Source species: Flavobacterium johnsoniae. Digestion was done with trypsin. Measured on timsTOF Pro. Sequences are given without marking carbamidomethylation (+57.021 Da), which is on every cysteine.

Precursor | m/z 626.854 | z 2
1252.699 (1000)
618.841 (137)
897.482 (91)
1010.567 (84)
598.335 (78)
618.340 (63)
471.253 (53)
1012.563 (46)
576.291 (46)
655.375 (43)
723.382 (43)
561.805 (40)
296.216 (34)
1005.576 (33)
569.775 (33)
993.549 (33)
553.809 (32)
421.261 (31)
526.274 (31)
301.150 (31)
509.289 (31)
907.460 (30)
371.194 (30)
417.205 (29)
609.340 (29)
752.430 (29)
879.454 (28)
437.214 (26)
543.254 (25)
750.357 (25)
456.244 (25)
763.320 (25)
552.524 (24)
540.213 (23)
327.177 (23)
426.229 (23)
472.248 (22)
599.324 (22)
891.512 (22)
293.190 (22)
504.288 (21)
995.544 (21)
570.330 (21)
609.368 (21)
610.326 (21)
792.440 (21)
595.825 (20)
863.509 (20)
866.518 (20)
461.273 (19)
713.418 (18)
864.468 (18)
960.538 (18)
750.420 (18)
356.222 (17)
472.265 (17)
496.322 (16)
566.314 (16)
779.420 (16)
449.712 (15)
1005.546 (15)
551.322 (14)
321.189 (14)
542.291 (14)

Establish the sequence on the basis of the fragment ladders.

The 2+ precursor at m/z 626.854 corresponds to a neutral mass of 1251.693 Da.

With water plus a proton (19.018) as the starting point, the y ladder from the C-terminus reads:
y? 461.273: +442.255 = a gap of unknown composition
y? 598.335: +137.062 = H
y? 897.482: +299.147 = a gap, perhaps L/I + W
y? 1010.567: +113.085 = L/I
Step from the final y ion to the whole peptide (MH+): 242.13 = a gap, perhaps E + L/I, or K + N

b series read N-terminus first; origin at a proton (1.007):
b? 471.253: +470.246 = a gap of unknown composition
b? 542.291: +71.038 = A
b? 655.375: +113.084 = L/I
b? 792.440: +137.065 = H
b? 891.512: +99.072 = V
b? 1005.546: +114.034 = N
From the last b ion up to MH+ less water: 229.14 = a gap, perhaps K + T

Joining the ladders at b 471.253 and y 897.482: 115.03 = D

What the steps support is <gap 242.13>LDALHVN<gap 229.14>; they leave the rest open. Leu and Ile weigh the same, so both are written L.

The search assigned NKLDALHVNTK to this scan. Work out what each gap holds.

Gap 242.13 -> NK (242.138)
Gap 229.14 -> TK (229.143)
The peptide's calculated mass is 1251.694 Da.

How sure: 99%
Peaks accounted for: 461.273 [y4], 598.335 [y5], 897.482 [y8], 1010.567 [y9], 471.253 [b4], 542.291 [b5], 655.375 [b6], 792.440 [b7], 891.512 [b8], 1005.546 [b9], 553.809 [b10++], 879.454 [y8-H2O], 993.549 [y9-NH3], 863.509 [a8], 618.340 [p-NH3++], 1252.699 [p], 437.214 [int(DALH)]